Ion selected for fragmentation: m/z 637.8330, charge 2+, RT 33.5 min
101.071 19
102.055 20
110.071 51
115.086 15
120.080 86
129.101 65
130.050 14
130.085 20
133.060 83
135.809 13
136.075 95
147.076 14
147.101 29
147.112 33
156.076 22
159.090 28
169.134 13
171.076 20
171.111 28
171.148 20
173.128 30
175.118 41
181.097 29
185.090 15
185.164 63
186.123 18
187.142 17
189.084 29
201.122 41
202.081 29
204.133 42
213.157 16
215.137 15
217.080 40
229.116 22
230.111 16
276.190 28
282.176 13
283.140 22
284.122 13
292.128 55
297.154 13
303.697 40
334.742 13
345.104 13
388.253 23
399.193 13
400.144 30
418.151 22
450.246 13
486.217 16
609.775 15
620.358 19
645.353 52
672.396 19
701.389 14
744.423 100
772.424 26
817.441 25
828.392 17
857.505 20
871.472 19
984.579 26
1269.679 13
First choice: TDNSIVEQALGK
How sure: almost certain
Formula: C53H91N15O21
Matched intensity: 29%
Residues the ladder does not order: T1-D2, N3-S4, E7-Q8, A9-L10
Assignments: 101.071 immonium Q, 102.055 immonium E, 129.101 y(1)-H2O, 130.085 y(1)-NH3, 147.112 y(1), 186.123 y(2)-H2O, 189.084 a(2), 204.133 y(2), 217.080 b(2), 388.253 y(4), 400.144 b(4)-H2O, 418.151 b(4), 645.353 y(6), 744.423 y(7), 857.505 y(8)

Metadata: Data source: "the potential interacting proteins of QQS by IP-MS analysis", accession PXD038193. Sample source (organism): Arabidopsis thaliana. Experimental condition: material: anthers; time: flower stage 12-15; genotype: wild type; extract: anti-GFP immunoprecipitation. Protease used: trypsin. Which instrument and fragmentation? LTQ and HCD.